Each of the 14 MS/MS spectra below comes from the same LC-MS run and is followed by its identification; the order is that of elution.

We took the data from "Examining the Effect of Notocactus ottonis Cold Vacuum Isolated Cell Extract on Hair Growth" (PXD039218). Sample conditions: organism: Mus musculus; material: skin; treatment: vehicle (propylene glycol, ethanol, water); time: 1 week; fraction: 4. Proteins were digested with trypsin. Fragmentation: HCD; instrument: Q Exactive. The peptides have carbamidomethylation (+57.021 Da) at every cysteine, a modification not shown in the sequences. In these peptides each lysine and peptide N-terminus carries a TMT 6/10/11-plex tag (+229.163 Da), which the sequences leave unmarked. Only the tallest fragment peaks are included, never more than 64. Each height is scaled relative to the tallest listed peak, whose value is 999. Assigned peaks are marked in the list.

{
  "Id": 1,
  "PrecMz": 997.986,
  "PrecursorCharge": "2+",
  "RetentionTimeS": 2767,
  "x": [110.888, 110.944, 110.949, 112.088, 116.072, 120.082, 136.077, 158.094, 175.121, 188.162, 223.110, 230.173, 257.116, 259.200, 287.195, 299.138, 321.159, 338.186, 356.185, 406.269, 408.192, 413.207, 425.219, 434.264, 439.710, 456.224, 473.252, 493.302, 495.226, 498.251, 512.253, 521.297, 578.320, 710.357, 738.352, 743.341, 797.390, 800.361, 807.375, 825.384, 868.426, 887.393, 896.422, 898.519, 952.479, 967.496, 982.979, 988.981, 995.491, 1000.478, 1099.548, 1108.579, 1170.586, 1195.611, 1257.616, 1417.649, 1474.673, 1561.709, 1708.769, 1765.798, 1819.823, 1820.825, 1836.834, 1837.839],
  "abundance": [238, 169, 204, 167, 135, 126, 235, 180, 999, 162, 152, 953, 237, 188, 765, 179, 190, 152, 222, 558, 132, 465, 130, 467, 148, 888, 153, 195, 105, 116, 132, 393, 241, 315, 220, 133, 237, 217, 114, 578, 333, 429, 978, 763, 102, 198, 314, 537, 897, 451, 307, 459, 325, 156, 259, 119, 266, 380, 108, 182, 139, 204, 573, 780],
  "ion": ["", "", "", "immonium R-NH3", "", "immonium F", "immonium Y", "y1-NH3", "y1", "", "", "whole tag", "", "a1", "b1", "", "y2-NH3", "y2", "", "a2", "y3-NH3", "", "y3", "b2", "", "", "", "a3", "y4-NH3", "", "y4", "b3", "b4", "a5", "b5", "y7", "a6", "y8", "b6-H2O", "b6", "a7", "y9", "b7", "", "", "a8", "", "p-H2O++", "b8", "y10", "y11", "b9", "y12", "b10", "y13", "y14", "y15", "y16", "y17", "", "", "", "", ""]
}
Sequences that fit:
- GFSGCSAVLSGGSSSSYR, very high
Share of listed intensity explained: 69%

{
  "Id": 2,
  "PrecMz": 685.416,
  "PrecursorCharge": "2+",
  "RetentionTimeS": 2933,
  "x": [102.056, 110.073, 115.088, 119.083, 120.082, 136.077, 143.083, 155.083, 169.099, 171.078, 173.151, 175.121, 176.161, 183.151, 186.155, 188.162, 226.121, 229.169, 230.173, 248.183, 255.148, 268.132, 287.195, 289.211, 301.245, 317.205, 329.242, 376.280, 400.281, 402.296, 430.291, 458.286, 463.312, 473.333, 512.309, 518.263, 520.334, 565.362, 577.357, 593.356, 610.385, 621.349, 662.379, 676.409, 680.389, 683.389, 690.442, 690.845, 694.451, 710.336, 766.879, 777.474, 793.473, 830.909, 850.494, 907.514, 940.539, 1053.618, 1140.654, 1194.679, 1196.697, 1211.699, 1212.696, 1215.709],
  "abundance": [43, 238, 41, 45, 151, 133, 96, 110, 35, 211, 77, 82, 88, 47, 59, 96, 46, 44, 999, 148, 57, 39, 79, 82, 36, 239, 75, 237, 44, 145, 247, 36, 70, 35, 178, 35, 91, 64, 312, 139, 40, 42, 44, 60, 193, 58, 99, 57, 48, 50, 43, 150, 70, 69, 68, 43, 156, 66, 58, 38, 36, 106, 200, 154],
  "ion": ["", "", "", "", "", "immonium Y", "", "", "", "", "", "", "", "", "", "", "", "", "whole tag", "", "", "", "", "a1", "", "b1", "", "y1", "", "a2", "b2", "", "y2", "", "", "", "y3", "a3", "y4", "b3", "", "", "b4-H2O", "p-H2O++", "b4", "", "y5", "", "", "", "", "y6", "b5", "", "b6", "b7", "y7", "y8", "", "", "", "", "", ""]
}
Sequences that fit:
- SLYSLGGSK, very high
Share of listed intensity explained: 53%

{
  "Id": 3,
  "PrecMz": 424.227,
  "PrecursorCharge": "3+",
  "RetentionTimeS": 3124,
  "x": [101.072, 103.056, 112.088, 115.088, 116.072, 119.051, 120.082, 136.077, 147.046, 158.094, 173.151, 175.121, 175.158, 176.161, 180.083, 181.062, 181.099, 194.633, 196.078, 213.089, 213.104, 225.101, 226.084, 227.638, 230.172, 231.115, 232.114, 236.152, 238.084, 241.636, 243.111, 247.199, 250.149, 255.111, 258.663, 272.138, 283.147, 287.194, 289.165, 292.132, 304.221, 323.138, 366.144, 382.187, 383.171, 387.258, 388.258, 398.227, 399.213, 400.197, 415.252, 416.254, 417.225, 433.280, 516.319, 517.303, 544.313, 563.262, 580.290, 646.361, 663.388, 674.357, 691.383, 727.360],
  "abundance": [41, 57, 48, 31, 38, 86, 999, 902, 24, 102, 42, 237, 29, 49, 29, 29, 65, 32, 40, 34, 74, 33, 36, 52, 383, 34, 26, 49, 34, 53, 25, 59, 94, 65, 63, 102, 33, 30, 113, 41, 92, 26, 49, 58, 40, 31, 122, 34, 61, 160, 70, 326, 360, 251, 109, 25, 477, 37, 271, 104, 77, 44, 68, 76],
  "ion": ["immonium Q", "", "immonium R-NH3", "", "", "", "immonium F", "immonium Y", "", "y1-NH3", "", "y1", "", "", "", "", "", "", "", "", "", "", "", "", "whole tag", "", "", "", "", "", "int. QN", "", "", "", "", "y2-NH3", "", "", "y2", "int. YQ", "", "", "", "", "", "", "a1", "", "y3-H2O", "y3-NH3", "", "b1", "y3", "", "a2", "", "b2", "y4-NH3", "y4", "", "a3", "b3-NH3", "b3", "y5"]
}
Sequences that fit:
- WQFYQNR, very high
Share of listed intensity explained: 71%

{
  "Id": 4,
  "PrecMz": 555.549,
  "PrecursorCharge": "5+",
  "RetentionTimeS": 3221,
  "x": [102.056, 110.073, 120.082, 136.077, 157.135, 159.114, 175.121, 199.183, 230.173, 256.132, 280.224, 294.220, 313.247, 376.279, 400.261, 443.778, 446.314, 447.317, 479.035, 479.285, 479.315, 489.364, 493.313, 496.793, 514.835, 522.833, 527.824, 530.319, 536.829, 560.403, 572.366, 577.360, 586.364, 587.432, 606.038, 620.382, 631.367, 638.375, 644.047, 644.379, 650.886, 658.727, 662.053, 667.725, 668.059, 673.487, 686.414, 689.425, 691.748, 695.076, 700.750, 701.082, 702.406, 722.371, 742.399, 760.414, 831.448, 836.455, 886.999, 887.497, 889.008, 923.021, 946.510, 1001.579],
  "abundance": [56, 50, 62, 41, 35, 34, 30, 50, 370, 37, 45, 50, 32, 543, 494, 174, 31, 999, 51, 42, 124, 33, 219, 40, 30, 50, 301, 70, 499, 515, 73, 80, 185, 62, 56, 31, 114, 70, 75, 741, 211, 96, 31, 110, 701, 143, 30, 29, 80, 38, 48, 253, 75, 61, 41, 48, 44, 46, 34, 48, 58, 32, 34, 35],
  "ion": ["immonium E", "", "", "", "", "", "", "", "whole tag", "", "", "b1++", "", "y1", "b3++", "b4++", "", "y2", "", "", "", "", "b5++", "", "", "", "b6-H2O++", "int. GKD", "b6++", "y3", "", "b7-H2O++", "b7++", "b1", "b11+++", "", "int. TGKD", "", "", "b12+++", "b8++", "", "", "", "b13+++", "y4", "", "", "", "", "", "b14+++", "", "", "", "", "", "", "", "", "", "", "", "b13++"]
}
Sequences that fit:
- KPDSVSVETGKDAVILAK, very high
Share of listed intensity explained: 77%

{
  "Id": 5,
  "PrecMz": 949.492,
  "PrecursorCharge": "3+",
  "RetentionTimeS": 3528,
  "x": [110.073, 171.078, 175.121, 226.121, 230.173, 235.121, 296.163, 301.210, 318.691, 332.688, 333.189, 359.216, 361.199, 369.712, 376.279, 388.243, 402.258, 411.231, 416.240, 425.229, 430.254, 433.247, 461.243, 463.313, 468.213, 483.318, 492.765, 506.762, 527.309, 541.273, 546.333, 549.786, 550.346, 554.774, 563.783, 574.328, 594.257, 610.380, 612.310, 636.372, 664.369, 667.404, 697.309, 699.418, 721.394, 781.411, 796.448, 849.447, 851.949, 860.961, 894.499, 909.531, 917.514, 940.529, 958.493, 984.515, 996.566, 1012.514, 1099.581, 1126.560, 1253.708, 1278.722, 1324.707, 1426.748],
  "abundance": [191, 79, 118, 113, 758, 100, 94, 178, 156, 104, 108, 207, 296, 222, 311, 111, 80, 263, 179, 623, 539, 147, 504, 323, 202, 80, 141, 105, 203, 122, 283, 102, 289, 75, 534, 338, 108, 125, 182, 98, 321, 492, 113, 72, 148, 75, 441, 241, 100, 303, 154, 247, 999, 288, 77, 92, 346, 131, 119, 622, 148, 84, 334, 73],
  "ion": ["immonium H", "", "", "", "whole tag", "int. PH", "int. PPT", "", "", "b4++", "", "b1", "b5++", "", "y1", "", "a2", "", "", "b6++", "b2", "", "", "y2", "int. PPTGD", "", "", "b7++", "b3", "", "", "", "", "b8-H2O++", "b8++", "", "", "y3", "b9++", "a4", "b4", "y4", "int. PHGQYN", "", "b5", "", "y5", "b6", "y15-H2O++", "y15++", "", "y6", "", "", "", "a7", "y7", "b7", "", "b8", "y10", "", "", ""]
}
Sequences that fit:
- EAPHGQYNPPTGDGSLSIEGFSK, very high
Share of listed intensity explained: 60%

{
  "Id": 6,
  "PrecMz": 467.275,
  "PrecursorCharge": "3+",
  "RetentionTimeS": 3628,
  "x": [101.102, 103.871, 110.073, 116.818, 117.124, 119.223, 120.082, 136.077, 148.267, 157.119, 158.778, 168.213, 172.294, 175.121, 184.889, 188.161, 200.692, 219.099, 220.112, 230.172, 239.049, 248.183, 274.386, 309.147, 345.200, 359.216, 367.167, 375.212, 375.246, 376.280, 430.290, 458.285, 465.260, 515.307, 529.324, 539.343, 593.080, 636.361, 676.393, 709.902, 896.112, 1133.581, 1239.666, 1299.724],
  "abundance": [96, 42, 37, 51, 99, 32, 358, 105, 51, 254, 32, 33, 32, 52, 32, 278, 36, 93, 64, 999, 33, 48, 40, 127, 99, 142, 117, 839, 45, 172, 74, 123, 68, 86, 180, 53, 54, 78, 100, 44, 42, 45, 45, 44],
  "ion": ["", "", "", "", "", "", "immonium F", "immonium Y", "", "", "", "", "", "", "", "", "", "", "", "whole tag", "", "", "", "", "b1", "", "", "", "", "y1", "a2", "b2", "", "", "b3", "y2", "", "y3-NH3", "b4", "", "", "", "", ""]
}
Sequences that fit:
- DLAFANYK, very high
Share of listed intensity explained: 43%

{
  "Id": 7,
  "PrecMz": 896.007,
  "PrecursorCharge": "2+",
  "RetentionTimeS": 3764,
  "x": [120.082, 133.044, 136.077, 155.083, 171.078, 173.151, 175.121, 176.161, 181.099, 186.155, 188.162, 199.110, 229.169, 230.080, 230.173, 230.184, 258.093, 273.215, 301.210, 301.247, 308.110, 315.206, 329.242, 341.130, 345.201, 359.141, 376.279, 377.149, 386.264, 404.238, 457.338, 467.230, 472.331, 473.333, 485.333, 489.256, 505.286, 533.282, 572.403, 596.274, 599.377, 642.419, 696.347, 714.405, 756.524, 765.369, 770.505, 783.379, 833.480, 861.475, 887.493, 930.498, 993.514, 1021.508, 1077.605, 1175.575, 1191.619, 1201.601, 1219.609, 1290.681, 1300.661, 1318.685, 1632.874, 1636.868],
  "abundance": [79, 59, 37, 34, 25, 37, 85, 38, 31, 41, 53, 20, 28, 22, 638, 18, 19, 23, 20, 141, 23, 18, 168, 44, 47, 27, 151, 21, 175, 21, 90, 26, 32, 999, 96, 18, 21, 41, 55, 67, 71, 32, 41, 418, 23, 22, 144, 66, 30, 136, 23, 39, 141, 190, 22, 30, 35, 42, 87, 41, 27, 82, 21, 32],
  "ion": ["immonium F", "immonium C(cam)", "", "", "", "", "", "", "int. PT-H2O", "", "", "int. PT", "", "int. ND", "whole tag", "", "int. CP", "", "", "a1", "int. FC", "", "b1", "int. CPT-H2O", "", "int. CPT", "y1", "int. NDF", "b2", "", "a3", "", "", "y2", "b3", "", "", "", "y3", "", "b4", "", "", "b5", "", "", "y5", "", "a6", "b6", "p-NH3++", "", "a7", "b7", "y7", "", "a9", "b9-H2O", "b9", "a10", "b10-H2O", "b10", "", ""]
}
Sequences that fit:
- VGVNDFCPTVPK, very high
Share of listed intensity explained: 81%

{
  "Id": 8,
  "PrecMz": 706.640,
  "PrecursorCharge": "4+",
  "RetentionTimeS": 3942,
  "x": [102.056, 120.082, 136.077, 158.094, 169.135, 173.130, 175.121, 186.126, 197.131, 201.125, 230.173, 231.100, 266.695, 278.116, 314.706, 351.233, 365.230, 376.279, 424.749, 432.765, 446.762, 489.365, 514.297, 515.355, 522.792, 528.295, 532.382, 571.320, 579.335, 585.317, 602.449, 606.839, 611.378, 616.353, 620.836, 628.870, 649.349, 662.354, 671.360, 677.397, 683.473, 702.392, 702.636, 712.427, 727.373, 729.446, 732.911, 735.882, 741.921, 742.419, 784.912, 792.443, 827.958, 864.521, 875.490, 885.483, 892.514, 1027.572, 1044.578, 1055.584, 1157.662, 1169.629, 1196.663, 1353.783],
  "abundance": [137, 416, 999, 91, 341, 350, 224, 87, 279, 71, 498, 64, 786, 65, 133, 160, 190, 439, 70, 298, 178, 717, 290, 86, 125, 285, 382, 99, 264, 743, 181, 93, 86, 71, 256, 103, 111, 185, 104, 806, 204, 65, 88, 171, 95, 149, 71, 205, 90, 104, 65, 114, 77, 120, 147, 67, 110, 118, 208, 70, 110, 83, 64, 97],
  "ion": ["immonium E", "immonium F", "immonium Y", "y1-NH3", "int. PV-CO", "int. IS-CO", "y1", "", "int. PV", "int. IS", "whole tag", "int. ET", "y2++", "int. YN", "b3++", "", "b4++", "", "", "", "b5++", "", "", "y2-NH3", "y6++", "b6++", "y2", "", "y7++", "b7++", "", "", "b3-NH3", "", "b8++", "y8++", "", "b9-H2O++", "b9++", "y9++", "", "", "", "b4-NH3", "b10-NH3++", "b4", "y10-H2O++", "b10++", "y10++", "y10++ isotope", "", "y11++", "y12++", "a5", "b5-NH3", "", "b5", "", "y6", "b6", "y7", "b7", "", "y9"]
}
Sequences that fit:
- RLETYYNATEPVISFYDKR, very high
Share of listed intensity explained: 76%

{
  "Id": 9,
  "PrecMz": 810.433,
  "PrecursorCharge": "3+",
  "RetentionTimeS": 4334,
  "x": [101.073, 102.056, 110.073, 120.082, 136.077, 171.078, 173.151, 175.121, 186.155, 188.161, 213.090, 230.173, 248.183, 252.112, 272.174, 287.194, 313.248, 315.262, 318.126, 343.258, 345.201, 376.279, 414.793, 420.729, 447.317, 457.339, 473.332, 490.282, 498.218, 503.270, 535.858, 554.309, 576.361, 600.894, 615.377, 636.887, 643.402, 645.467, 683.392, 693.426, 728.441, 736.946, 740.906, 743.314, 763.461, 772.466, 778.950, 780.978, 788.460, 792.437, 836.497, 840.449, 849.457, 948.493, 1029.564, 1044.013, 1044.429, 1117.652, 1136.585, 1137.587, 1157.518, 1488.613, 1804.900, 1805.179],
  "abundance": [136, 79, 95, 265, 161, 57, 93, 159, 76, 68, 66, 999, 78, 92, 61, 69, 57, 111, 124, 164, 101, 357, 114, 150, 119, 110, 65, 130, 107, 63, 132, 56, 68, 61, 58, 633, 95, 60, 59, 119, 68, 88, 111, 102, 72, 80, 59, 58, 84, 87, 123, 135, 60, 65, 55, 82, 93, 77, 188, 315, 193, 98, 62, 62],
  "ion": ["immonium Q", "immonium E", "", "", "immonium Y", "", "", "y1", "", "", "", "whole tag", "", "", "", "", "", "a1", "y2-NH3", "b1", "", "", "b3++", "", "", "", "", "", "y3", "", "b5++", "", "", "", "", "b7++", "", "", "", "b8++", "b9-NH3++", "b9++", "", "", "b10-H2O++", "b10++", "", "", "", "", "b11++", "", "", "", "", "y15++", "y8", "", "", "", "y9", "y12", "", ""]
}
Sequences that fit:
- IQKLESDISAQMEYCR, very high
Share of listed intensity explained: 49%

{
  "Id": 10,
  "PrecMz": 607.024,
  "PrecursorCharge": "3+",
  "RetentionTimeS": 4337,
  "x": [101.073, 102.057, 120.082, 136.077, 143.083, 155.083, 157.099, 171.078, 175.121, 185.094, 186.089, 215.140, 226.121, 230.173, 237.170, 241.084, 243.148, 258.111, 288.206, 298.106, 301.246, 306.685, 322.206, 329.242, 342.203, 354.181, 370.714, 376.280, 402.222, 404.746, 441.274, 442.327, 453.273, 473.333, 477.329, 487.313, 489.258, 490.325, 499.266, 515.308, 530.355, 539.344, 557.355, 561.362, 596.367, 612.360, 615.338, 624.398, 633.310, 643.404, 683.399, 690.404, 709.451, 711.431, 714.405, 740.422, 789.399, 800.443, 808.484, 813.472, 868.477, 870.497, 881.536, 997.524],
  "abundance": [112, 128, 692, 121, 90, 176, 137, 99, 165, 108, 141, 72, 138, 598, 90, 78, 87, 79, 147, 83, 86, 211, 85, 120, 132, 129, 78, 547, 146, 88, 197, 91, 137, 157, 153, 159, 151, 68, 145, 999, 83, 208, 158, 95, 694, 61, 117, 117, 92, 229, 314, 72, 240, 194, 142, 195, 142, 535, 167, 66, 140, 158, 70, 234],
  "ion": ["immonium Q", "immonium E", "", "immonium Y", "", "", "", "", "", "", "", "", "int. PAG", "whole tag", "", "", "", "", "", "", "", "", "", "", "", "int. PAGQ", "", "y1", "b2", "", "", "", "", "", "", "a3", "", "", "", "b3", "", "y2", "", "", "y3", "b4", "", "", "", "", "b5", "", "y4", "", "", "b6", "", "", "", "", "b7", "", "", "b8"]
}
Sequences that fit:
- DGLPAGQELLGYK, very high
Share of listed intensity explained: 44%

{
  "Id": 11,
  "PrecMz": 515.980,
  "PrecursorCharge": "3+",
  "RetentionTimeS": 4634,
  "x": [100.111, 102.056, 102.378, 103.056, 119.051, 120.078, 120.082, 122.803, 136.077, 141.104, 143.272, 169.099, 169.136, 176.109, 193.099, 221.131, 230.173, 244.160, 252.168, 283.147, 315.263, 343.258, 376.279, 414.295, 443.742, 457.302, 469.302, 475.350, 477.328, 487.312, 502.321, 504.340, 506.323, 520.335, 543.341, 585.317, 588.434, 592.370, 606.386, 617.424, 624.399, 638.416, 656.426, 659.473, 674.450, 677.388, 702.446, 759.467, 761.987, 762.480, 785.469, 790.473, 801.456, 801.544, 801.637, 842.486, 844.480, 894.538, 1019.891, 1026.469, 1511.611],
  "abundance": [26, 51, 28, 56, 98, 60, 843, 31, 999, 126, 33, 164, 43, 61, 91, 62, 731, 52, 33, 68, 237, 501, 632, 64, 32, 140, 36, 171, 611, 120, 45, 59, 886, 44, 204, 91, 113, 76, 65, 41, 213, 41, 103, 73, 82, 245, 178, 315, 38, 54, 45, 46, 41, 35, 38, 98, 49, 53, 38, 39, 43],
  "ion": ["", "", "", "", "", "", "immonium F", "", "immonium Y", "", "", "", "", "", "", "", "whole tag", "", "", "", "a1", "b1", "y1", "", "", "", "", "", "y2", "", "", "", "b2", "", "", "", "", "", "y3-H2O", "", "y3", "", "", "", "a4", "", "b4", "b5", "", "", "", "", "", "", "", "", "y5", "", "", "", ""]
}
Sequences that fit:
- IYPVGYFTK, very high
Share of listed intensity explained: 65%

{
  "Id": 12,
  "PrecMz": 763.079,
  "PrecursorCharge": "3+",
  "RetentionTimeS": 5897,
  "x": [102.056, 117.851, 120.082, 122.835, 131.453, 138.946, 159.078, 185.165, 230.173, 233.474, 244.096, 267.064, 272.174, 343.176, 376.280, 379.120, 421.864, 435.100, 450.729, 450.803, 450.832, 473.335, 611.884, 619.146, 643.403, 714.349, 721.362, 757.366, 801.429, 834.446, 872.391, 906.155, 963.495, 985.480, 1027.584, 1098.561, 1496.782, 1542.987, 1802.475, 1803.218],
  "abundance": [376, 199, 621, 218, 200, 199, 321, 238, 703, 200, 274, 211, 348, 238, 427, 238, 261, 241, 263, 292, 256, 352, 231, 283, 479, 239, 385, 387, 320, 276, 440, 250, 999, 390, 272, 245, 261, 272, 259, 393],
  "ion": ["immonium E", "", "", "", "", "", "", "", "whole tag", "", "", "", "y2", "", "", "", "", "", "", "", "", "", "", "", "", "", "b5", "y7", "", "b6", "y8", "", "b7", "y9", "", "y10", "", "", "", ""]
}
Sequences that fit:
- SDTTSLEILILDANDNAPR, high
Share of listed intensity explained: 35%

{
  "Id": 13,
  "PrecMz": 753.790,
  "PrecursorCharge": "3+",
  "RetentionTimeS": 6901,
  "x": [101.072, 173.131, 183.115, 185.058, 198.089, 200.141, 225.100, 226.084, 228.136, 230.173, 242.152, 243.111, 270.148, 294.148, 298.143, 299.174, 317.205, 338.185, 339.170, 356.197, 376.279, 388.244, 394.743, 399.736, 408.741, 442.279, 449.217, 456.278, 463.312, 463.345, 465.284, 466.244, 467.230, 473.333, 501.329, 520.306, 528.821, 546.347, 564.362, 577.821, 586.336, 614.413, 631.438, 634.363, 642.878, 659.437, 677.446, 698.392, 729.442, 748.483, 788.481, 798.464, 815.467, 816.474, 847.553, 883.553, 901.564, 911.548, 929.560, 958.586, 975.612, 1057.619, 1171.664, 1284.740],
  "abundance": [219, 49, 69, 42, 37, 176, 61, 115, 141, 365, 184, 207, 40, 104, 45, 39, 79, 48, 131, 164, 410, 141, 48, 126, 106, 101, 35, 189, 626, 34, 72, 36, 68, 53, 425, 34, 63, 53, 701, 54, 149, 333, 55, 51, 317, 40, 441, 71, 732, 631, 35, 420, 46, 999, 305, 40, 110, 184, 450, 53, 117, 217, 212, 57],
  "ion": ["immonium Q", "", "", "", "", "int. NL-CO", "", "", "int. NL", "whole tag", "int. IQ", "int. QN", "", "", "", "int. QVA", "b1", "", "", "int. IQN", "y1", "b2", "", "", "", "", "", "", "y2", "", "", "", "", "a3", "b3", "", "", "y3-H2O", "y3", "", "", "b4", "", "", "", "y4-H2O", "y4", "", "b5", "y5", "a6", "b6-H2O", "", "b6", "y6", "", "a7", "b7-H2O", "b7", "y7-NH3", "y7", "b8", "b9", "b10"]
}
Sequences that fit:
- SALLDSIQNLQVALTSK, very high
Share of listed intensity explained: 79%

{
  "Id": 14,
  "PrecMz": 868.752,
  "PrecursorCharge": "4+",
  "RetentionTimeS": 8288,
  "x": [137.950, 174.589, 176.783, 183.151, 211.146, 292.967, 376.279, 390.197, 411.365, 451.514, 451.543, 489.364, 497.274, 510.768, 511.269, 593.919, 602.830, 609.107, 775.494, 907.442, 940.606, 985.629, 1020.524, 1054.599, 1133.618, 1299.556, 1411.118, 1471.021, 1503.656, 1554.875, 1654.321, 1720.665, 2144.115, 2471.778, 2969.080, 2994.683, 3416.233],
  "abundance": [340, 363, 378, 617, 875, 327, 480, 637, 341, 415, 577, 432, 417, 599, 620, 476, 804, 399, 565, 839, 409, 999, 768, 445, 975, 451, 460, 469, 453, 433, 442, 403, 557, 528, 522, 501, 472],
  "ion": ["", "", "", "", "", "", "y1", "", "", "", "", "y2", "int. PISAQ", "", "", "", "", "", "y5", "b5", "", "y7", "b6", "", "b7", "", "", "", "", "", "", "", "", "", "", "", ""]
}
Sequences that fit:
- EQYEQILAFVQGTVAEGAPIIPISAQLK, high
Share of listed intensity explained: 28%